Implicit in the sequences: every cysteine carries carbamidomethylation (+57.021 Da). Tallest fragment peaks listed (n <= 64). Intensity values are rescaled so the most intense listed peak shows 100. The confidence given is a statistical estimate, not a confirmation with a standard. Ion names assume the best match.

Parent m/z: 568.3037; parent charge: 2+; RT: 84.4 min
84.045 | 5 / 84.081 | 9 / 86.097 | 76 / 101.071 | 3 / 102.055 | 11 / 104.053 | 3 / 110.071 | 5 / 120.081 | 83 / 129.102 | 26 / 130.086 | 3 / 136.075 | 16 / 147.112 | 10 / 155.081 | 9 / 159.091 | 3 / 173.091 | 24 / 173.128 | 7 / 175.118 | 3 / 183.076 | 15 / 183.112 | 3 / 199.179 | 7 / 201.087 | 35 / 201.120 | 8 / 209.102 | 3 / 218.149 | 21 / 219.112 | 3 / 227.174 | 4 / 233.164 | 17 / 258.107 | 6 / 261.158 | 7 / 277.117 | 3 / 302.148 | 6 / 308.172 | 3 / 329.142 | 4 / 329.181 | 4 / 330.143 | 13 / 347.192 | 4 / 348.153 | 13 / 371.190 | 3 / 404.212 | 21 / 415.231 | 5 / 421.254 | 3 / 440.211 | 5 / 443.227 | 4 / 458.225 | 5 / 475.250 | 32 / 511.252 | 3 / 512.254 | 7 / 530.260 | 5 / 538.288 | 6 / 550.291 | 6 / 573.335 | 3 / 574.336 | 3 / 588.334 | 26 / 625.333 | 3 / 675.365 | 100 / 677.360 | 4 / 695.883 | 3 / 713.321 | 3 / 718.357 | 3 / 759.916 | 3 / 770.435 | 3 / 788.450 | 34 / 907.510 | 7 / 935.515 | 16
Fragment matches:
Imm-E-H2O 84.045
Imm-K-NH3 84.081
Imm-L/I 86.097
a1+ 102.055
Imm-F 120.081
y1-H2O+ 129.102
y1-NH3+ 130.086
y1+ 147.112
a2+ 173.091
b2-H2O+ 183.076
b2+ 201.087
y2-NH3+ 201.120
y2+ 218.149
int(AF) 219.112
int(FL-CO) 233.164
int(AGE) 258.107
int(FL) 261.158
int(AGEA) 329.142
y3-H2O+ 329.181
b3-H2O+ 330.143
y3+ 347.192
b3+ 348.153
int(LAGE) 371.190
y4+ 404.212
b4-H2O+ 443.227
y5-NH3+ 458.225
y5+ 475.250
b5-H2O+ 530.260
y6+ 588.334
y7+ 675.365
y8-H2O+ 770.435
y8+ 788.450
y9+ 935.515
Proposed peptides:
#1 EAFLSLAGEAK, probability 99%
PTMs: none; Elemental formula: C51H82N12O17; Intensity explained: 82%; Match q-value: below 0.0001

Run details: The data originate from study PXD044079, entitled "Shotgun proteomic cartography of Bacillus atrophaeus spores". Material from Bacillus atrophaeus ATCC 9372 was analysed. Conditions of this sample: strain: ATCC 9372; material: spores; extract: SDS-PAGE single band, trypsin digest. Proteins were digested with trypsin. The mass spectrometer was Q Exactive HF.